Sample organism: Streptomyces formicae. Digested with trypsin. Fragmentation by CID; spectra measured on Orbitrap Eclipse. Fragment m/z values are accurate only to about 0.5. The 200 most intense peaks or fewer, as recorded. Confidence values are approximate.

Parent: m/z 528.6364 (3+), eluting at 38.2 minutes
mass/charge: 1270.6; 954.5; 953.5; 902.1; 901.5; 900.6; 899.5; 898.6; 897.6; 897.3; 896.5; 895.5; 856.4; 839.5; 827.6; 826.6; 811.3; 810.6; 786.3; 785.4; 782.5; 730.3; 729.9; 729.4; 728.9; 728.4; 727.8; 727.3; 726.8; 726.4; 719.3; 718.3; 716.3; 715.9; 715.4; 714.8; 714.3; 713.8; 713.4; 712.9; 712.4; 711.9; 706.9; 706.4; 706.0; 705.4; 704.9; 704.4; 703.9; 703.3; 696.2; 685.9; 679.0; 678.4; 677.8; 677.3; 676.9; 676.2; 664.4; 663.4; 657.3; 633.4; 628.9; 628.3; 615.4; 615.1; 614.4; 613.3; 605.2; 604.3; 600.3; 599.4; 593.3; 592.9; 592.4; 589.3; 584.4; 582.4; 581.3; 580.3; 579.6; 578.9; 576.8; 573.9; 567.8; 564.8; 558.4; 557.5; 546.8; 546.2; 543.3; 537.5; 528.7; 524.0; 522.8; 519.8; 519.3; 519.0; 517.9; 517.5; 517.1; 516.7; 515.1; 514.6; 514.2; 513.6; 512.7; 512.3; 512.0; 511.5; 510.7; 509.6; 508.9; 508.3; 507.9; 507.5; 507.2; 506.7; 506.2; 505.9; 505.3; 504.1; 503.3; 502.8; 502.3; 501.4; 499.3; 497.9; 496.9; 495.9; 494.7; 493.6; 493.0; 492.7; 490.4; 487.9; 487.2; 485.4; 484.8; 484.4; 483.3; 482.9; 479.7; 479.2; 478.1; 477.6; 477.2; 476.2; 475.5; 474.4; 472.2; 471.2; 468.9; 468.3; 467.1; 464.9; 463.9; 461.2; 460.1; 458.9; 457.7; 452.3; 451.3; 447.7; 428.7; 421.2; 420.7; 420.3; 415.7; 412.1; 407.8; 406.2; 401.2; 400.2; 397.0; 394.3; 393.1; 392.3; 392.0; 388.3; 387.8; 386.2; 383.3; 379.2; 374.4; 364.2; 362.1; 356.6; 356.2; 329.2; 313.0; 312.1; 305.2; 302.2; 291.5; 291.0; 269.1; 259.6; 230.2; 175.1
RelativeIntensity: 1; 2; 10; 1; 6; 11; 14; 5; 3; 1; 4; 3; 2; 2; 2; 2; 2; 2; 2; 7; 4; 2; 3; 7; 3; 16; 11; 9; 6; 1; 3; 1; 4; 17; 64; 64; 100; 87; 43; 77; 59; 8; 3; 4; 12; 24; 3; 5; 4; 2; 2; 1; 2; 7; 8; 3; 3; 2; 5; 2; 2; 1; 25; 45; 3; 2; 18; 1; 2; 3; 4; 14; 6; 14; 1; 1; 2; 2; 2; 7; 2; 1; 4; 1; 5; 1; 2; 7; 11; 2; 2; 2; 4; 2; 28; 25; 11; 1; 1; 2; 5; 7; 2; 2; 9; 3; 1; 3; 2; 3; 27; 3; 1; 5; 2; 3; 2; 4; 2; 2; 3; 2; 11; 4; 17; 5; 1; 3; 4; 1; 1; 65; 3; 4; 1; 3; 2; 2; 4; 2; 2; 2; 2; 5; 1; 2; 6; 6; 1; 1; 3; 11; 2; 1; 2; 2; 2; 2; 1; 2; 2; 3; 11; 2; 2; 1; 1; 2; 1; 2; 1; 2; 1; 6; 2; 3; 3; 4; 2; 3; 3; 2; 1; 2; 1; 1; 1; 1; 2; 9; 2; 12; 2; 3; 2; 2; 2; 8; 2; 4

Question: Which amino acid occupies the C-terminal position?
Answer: It is arginine (R).

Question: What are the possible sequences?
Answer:
* (tmtpro)-GRIPAGEQAAPGR, 0.99

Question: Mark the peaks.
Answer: 175.1 y1 | 259.6 b2^2 | 312.1 y3-NH3 | 329.2 y3 | 400.2 y4 | 401.2 y4 isotope | 471.2 y5 | 472.2 y5 isotope | 493.6 b7^2 | 522.8 precursor-H2O^3 | 592.9 b9^2 | 599.4 y6 | 600.3 y6 isotope | 614.4 b3-NH3 | 628.3 b10^2 | 705.4 b12^2 | 728.4 y7 or b4 | 785.4 y8 | 786.3 y8 isotope | 953.5 y10 | 954.5 y10 isotope